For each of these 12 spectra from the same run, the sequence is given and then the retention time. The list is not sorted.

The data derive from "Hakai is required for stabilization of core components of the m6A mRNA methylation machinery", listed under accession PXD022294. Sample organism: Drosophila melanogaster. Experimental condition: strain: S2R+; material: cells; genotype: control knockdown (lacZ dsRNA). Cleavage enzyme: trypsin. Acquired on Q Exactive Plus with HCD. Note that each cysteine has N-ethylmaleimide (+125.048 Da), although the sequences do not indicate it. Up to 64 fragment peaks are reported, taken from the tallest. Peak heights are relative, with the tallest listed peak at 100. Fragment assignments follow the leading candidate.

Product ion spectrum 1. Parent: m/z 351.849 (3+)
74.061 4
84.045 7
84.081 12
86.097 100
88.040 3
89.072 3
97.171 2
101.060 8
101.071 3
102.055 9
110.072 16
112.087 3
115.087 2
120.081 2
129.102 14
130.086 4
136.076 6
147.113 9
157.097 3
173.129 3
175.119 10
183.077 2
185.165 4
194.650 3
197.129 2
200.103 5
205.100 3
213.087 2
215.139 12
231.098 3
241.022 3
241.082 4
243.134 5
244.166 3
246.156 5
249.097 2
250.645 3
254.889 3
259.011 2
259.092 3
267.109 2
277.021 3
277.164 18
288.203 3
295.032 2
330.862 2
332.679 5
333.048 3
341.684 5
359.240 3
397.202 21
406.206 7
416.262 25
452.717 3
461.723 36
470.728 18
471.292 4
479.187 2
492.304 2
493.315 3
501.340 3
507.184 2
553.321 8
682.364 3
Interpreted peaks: y(1) +R at 175.119 | y(2) +A at 246.156 | y(3) +L at 359.240 | y(4) +G at 416.262 | y(5) +H at 553.321 | y(5)++ at 277.164 | y(6) +E at 682.364 | y(6)++ at 341.684 | y(7)++ +E at 406.206 | y(8)++ +E at 470.728 | b(2) +LE at 243.134 | y(6)-H2O++ at 332.679 | y(7)-H2O++ at 397.202 | y(8)-H2O++ at 461.723 | a(2) at 215.139 | EE-CO internal at 231.098 | EE-H2O internal at 241.082 | EH-H2O internal at 249.097 | EE internal at 259.092 | EH internal at 267.109 | E-H2O immonium at 84.045 | L/I immonium at 86.097 | E immonium at 102.055 | H immonium at 110.072 | R-NH3 immonium at 112.087
Best candidate: LEEEHGLAR [0.99]
RT (min): 35.0

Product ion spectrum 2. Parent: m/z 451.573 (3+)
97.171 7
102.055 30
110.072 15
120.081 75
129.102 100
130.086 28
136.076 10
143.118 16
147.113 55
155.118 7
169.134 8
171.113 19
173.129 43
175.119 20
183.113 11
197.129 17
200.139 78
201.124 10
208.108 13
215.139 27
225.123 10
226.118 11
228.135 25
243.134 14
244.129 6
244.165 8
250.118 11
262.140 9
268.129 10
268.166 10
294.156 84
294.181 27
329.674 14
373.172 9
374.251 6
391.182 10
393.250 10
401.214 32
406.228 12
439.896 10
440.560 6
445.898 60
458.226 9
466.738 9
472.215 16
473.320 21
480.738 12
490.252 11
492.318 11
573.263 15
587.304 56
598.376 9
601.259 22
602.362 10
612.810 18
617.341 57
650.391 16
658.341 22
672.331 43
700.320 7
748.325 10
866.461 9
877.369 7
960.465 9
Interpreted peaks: y(1) +K at 147.113 | y(2) +F at 294.181 | y(3) +V at 393.250 | y(3)++ at 197.129 | y(4) +V at 492.318 | y(6) +SA at 650.391 | y(8) +SE at 866.461 | y(11)++ +DDK at 612.810 | b(2) +KD at 244.129 | b(9) at 960.465 | b(9)++ at 480.738 | y(1)-H2O at 129.102 | y(1)-NH3 at 130.086 | b(2)-H2O at 226.118 | precursor-NH3+++ at 445.898 | E immonium at 102.055 | F immonium at 120.081
Best candidate: KDDKSESAVVFK [0.99]
RT (min): 47.5

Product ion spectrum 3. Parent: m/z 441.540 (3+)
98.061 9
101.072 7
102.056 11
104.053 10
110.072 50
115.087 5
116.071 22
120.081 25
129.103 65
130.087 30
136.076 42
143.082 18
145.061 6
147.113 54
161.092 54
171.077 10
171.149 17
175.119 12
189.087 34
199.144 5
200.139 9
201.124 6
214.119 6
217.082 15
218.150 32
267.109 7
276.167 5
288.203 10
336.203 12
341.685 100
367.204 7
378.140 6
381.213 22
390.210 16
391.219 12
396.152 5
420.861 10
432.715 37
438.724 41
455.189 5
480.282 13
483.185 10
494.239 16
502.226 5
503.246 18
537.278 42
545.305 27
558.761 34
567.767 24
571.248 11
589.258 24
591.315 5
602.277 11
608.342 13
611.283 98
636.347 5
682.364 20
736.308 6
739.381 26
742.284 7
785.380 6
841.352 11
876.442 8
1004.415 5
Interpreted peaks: y(1) +K at 147.113 | y(2) +A at 218.150 | y(3) +Y at 381.213 | y(4) +V at 480.282 | y(5) +Q at 608.342 | y(6) +M at 739.381 | y(7) +H at 876.442 | y(7)++ at 438.724 | y(8)++ +E at 503.246 | y(9)++ +E at 567.767 | y(10)++ +S at 611.283 | b(2) +TS at 189.087 | y(1)-H2O at 129.103 | y(1)-NH3 at 130.087 | y(2)-H2O at 200.139 | y(2)-NH3 at 201.124 | y(5)-NH3 at 591.315 | y(8)-H2O++ at 494.239 | y(9)-H2O++ at 558.761 | y(10)-H2O++ at 602.277 | b(2)-H2O at 171.077 | a(2) at 161.092 | SE internal at 217.082 | EH internal at 267.109 | EEH-H2O internal at 378.140 | EEH internal at 396.152 | SEEH internal at 483.185 | Q immonium at 101.072 | E immonium at 102.056 | M immonium at 104.053 | H immonium at 110.072 | Y immonium at 136.076
Best candidate: TSEEHMQVYAK [0.99]
Probably co-isolated: KGNSDSPVFSQR, charge 3, m/z 441.22; its peaks: y(1) at 175.119 | y(3) at 390.210 | b(5) at 502.226 | y(4) at 537.278 | b(6) at 589.258 | y(5) at 636.347 | b(8) at 785.380
RT (min): 44.0

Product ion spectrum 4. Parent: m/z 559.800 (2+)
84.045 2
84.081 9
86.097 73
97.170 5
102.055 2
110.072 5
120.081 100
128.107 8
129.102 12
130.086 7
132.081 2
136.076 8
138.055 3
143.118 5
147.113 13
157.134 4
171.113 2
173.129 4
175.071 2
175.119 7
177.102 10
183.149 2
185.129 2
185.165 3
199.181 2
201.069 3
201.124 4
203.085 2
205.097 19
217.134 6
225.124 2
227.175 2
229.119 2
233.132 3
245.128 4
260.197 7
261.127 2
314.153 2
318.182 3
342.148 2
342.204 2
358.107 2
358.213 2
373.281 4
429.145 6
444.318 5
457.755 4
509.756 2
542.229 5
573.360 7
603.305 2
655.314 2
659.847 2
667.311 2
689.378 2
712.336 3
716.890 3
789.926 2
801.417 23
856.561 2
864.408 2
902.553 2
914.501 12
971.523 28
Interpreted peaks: y(1) +K at 147.113 | y(2) +L at 260.197 | y(3) +L at 373.281 | y(4) +A at 444.318 | y(5) +E at 573.360 | y(6) +C at 801.417 | y(7) +L at 914.501 | y(7)++ at 457.755 | y(8) +G at 971.523 | b(2) +FG at 205.097 | b(3) +L at 318.182 | y(1)-H2O at 129.102 | y(1)-NH3 at 130.086 | a(2) at 177.102 | GL-CO internal at 143.118 | AL-CO internal at 157.134 | GL internal at 171.113 | AL internal at 185.129 | LL-CO internal at 199.181 | LL internal at 227.175 | LC-CO internal at 314.153 | LC internal at 342.148 | CE internal at 358.107 | CEA internal at 429.145 | LCEA internal at 542.229 | E-H2O immonium at 84.045 | K-NH3 immonium at 84.081 | L/I immonium at 86.097 | E immonium at 102.055 | F immonium at 120.081
Best candidate: FGLCEALLK [0.99]
RT (min): 187.9

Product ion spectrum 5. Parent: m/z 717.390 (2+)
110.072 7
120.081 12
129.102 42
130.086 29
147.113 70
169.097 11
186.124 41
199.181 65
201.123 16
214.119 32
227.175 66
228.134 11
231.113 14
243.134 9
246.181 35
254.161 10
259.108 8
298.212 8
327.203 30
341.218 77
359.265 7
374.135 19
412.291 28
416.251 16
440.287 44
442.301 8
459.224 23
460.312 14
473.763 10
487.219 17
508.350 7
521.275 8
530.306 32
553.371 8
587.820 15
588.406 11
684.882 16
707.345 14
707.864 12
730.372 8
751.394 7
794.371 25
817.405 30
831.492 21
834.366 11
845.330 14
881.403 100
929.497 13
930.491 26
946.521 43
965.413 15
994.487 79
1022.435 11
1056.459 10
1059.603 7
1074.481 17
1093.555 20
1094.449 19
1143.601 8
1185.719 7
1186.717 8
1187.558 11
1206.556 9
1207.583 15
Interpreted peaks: y(1) +K at 147.113 | y(4) +NM[Oxidation]L at 521.275 | y(6) +GE at 707.345 | y(7) +S at 794.371 | y(8) +S at 881.403 | y(9) +I at 994.487 | y(10) +V at 1093.555 | b(2) +LL at 227.175 | b(3) +N at 341.218 | b(4) +V at 440.287 | b(5) +I at 553.371 | y(1)-H2O at 129.102 | y(1)-NH3 at 130.086 | y(7)-CH4SO at 730.372 | y(8)-CH4SO at 817.405 | y(9)-CH4SO at 930.491 | y(11)-CH4SO at 1143.601 | a(2) at 199.181 | a(4) at 412.291 | NV-CO internal at 186.124 | IS internal at 201.123 | NV internal at 214.119 | LN internal at 228.134 | LNV internal at 327.203
Best candidate: LLNVISSGENM[Oxidation]LK [0.99]
RT (min): 129.4

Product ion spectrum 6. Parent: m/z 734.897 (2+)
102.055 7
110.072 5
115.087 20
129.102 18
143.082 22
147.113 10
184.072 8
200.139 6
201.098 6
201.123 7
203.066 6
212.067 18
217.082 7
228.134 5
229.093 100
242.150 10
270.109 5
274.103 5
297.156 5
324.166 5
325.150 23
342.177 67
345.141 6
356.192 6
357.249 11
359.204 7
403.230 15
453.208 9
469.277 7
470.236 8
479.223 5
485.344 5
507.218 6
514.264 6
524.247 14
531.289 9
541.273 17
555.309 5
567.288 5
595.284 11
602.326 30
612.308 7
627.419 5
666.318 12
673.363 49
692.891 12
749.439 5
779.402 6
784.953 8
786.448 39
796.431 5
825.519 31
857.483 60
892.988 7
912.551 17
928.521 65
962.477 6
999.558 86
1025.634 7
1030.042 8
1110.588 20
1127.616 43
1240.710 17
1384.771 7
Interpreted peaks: y(1) +K at 147.113 | y(4) +NAA at 403.230 | y(5) +Q at 531.289 | y(6) +A at 602.326 | y(7) +A at 673.363 | y(8) +L at 786.448 | y(9) +A at 857.483 | y(10) +A at 928.521 | y(11) +A at 999.558 | y(12) +Q at 1127.616 | y(13) +L at 1240.710 | b(2) +NN at 229.093 | b(3) +L at 342.177 | b(4) +Q at 470.236 | b(5) +A at 541.273 | b(6) +A at 612.308 | b(8) +AL at 796.431 | y(1)-H2O at 129.102 | y(2)-H2O at 200.139 | y(2)-NH3 at 201.123 | y(5)-NH3 at 514.264 | y(12)-NH3 at 1110.588 | b(2)-NH3 at 212.067 | b(3)-H2O at 324.166 | b(3)-NH3 at 325.150 | b(4)-NH3 at 453.208 | b(5)-NH3 at 524.247 | b(6)-NH3 at 595.284 | b(7)-NH3 at 666.318 | b(8)-NH3 at 779.402 | a(2) at 201.098 | NL internal at 228.134 | LQ internal at 242.150 | NLQ internal at 356.192
Best candidate: NNLQAAALAAQNAAK [0.99]
Probably co-isolated: AASDASEALGSGSALSPTAAKPIK, charge 3, m/z 734.05; its peaks: b(2) at 143.082 | b(4) at 345.141 | y(3) at 357.249 | y(4) at 485.344 | y(6) at 627.419 | y(8) at 825.519 | y(9) at 912.551 | y(10) at 1025.634 | y(15) at 1384.771
RT (min): 107.4

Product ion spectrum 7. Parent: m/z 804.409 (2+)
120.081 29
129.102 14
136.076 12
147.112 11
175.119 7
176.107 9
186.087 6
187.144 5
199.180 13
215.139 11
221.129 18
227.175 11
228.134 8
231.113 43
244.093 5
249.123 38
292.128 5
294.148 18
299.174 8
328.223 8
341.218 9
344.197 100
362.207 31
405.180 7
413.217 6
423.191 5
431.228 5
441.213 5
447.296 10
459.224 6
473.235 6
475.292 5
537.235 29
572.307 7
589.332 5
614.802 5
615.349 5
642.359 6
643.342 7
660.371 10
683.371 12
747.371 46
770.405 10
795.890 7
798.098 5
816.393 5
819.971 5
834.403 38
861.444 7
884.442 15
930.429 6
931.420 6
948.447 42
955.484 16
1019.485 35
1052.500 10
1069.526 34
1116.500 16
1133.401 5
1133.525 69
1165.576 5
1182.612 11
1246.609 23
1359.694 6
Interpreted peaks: y(1) +K at 147.112 | y(2) +M[Oxidation] at 294.148 | y(3) +E at 423.191 | y(4) +N at 537.235 | y(6) +PI at 747.371 | y(7) +S at 834.403 | y(8) +N at 948.447 | y(9) +A at 1019.485 | y(10) +N at 1133.525 | y(11) +L at 1246.609 | y(12) +L at 1359.694 | b(2) +FT at 249.123 | b(3) +L at 362.207 | b(4) +L at 475.292 | b(5) +N at 589.332 | b(6) +A at 660.371 | b(8) +NS at 861.444 | y(1)-H2O at 129.102 | y(3)-H2O at 405.180 | y(4)-CH4SO at 473.235 | y(6)-CH4SO at 683.371 | y(7)-CH4SO at 770.405 | y(7)-H2O at 816.393 | y(8)-CH4SO at 884.442 | y(8)-H2O at 930.429 | y(8)-NH3 at 931.420 | y(9)-CH4SO at 955.484 | y(10)-CH4SO at 1069.526 | y(10)-NH3 at 1116.500 | y(11)-CH4SO at 1182.612 | y(11)-H2O++ at 614.802 | b(2)-H2O at 231.113 | b(3)-H2O at 344.197 | b(5)-NH3 at 572.307 | b(6)-H2O at 642.359 | b(6)-NH3 at 643.342 | a(2) at 221.129 | a(4) at 447.296 | precursor-NH3++ at 795.890 | NA internal at 186.087 | TL-CO internal at 187.144 | LL-CO internal at 199.180 | TL internal at 215.139 | LL internal at 227.175 | LN internal at 228.134 | NE internal at 244.093 | LNA internal at 299.174 | TLL internal at 328.223 | LLN internal at 341.218 | LNAN internal at 413.217 | F immonium at 120.081
Best candidate: FTLLNANSPINEM[Oxidation]K [0.99]
RT (min): 138.0

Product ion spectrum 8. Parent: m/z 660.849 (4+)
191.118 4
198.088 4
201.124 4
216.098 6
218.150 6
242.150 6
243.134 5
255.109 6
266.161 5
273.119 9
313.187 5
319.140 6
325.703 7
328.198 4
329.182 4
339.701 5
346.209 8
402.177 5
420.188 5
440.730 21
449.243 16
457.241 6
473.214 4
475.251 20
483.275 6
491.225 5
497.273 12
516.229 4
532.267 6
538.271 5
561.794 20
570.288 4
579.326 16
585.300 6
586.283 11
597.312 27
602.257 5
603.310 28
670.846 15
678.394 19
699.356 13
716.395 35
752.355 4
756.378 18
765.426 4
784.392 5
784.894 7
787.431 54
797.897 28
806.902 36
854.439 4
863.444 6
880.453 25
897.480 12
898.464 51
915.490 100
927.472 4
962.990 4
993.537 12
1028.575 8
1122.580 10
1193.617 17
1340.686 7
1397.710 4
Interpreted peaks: y(2) +AK at 218.150 | y(3) +Q at 346.209 | y(4) +E at 475.251 | y(5) +Q at 603.310 | y(6) +L at 716.395 | y(7) +A at 787.431 | y(8) +Q at 915.490 | y(9) +I at 1028.575 | b(2) +KH at 266.161 | b(5) +EAL at 579.326 | b(6) +V at 678.394 | b(6)++ at 339.701 | b(7) +S at 765.426 | b(8) +D at 880.453 | b(8)++ at 440.730 | b(9) +L at 993.537 | b(9)++ at 497.273 | b(10) +E at 1122.580 | b(10)++ at 561.794 | b(11) +A at 1193.617 | b(11)++ at 597.312 | b(12) +F at 1340.686 | b(12)++ at 670.846 | b(13) +G at 1397.710 | b(13)++ at 699.356 | b(14)++ +N at 756.378 | b(15)++ +T at 806.902 | b(15)+++ at 538.271 | b(16)++ +I at 863.444 | b(17)++ +Q at 927.472 | b(18)++ +A at 962.990 | y(2)-NH3 at 201.124 | y(3)-H2O at 328.198 | y(3)-NH3 at 329.182 | y(4)-H2O at 457.241 | y(5)-H2O at 585.300 | y(5)-NH3 at 586.283 | y(8)-H2O at 897.480 | y(8)-NH3 at 898.464 | y(8)-H2O++ at 449.243 | b(15)-H2O++ at 797.897 | b(16)-H2O++ at 854.439 | NT-H2O internal at 198.088 | NT internal at 216.098 | IQ internal at 242.150 | LE internal at 243.134 | GNT-H2O internal at 255.109 | GNT internal at 273.119 | IQA internal at 313.187 | FGN internal at 319.140 | FGNT internal at 420.188
Best candidate: KHEALVSDLEAFGNTIQALQEQAK [0.99]
RT (min): 210.8

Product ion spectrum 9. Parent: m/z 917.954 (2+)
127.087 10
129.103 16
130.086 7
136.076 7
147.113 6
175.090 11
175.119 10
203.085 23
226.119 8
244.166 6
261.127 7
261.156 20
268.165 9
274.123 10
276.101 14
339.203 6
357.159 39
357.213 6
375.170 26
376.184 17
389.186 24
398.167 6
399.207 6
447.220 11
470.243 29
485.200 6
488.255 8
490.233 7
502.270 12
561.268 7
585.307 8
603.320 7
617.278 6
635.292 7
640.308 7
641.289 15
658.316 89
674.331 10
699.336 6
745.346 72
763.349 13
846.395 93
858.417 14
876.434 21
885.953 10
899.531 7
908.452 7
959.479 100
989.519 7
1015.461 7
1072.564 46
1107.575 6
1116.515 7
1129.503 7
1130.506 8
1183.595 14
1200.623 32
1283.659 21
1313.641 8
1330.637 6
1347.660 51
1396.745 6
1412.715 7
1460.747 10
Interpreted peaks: y(1) +K at 147.113 | y(2) +N at 261.156 | y(3) +D at 376.184 | y(4) +A at 447.220 | y(5) +N at 561.268 | y(6) +P at 658.316 | y(7) +S at 745.346 | y(8) +T at 846.395 | y(9) +I at 959.479 | y(10) +I at 1072.564 | y(11) +Q at 1200.623 | y(12) +M[Oxidation] at 1347.660 | y(12)++ at 674.331 | y(13) +I at 1460.747 | b(2) +AM at 203.085 | b(3) +A at 274.123 | b(4) +T at 375.170 | b(5) +I at 488.255 | b(6) +M[Oxidation] at 635.292 | b(7) +Q at 763.349 | b(8) +I at 876.434 | b(9) +I at 989.519 | y(1)-H2O at 129.103 | y(1)-NH3 at 130.086 | y(6)-H2O at 640.308 | y(6)-NH3 at 641.289 | y(11)-NH3 at 1183.595 | y(12)-CH4SO at 1283.659 | y(12)-NH3 at 1330.637 | y(13)-CH4SO at 1396.745 | b(4)-H2O at 357.159 | b(5)-H2O at 470.243 | b(6)-H2O at 617.278 | b(8)-H2O at 858.417 | a(2) at 175.090 | precursor-CH4SO++ at 885.953 | IM[Oxidation] internal at 261.127 | M[Oxidation]Q internal at 276.101 | IM[Oxidation]Q internal at 389.186 | PNAD internal at 398.167 | TIM[Oxidation]Q internal at 490.233 | IM[Oxidation]QI internal at 502.270
Best candidate: AMATIM[Oxidation]QIITSPNADNK [0.99]
RT (min): 141.9

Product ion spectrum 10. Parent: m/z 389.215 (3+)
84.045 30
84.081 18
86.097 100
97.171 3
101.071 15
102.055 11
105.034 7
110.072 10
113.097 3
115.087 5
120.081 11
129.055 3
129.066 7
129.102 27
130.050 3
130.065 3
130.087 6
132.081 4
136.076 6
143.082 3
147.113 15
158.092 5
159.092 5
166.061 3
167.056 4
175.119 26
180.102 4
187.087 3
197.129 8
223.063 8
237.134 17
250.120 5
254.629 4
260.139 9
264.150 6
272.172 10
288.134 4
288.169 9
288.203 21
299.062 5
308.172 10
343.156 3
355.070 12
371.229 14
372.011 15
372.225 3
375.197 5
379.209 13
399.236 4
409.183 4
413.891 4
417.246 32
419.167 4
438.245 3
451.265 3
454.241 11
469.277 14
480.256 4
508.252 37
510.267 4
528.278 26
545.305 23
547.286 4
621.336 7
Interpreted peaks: y(1) +R at 175.119 | y(2) +L at 288.203 | y(3) +E at 417.246 | y(4) +Q at 545.305 | b(2) +VH at 237.134 | b(3) +A at 308.172 | b(4) +A at 379.209 | b(5) +E at 508.252 | b(5)++ at 254.629 | b(6) +L at 621.336 | b(7)++ +Q at 375.197 | y(1)-NH3 at 158.092 | y(3)-H2O at 399.236 | y(4)-NH3 at 528.278 | y(4)-H2O++ at 264.150 | a(5) at 480.256 | AA-CO internal at 115.087 | AA internal at 143.082 | HAAE internal at 409.183 | E-H2O immonium at 84.045 | L/I immonium at 86.097 | Q immonium at 101.071 | E immonium at 102.055 | H immonium at 110.072
Best candidate: VHAAELQELR [0.99]
RT (min): 72.7

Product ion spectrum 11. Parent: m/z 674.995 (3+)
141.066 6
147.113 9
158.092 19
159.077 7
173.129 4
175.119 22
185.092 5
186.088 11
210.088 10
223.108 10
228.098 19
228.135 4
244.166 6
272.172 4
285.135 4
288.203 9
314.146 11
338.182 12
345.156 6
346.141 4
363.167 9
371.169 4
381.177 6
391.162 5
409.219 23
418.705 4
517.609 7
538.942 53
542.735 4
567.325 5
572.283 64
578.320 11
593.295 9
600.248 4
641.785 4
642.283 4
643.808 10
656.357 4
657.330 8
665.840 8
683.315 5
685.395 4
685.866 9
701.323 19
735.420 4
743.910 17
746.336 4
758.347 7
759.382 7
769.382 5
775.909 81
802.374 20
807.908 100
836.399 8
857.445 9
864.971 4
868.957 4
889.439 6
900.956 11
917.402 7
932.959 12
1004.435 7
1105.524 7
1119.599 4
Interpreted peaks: y(1) +R at 175.119 | y(2) +L at 288.203 | y(9)++ at 578.320 | y(11)++ +TN at 685.866 | y(12)++ +M[Oxidation] at 759.382 | y(13)++ +P at 807.908 | y(14)++ +Y at 889.439 | y(14)+++ at 593.295 | y(15)++ +S at 932.959 | b(2) +GT at 159.077 | y(1)-NH3 at 158.092 | y(13)-CH4SO++ at 775.909 | y(14)-CH4SO++ at 857.445 | y(15)-CH4SO++ at 900.956 | b(2)-H2O at 141.066 | b(3)-H2O at 228.098 | b(4)-H2O at 391.162 | PM[Oxidation]T internal at 346.141
Best candidate: GTSYPM[Oxidation]TNPRPM[Oxidation]LQELR [0.99]
RT (min): 99.2

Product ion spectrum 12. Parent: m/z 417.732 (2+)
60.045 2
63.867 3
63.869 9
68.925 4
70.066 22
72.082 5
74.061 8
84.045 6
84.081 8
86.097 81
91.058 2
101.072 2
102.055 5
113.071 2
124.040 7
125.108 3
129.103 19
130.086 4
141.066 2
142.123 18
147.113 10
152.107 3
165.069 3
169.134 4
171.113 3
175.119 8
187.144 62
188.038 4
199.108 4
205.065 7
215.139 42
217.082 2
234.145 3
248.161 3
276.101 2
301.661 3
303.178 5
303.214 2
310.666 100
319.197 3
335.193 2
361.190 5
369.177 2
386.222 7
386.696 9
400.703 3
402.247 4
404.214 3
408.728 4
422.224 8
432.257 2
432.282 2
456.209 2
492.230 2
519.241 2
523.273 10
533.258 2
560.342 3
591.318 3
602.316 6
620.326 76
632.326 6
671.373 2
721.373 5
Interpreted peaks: y(1) +K at 147.113 | y(2) +S at 234.145 | y(3) +T at 335.193 | y(4) +S at 422.224 | y(5) +T at 523.273 | y(6) +P at 620.326 | y(6)++ at 310.666 | y(7) +T at 721.373 | y(7)++ at 361.190 | b(2) +IT at 215.139 | y(1)-H2O at 129.103 | y(1)-NH3 at 130.086 | y(4)-H2O at 404.214 | y(6)-H2O at 602.316 | y(6)-H2O++ at 301.661 | a(2) at 187.144 | precursor-H2O++ at 408.728 | TP-CO internal at 171.113 | TP internal at 199.108 | S immonium at 60.045 | P immonium at 70.066 | T immonium at 74.061 | K-NH3 immonium at 84.081 | L/I immonium at 86.097
Best candidate: ITPTSTSK [0.99]
RT (min): 16.3